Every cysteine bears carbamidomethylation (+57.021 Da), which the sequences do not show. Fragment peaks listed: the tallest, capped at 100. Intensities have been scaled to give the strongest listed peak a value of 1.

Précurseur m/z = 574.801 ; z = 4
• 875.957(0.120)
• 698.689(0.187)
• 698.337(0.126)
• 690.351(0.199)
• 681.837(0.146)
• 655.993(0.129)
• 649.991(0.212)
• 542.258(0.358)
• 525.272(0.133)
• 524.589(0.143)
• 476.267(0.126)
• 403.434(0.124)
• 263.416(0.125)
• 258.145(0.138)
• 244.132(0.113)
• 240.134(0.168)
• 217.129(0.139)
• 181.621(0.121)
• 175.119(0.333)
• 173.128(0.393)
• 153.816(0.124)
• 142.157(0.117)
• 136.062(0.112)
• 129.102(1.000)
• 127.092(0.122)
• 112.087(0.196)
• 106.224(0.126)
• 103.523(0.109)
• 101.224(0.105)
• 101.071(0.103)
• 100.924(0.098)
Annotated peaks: none made
Call: no peptide assigned

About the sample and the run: Source species: Homo sapiens. Experimental condition: material: cultured cells (cell line). The mass spectrometer used for acquisition was Q Exactive HF.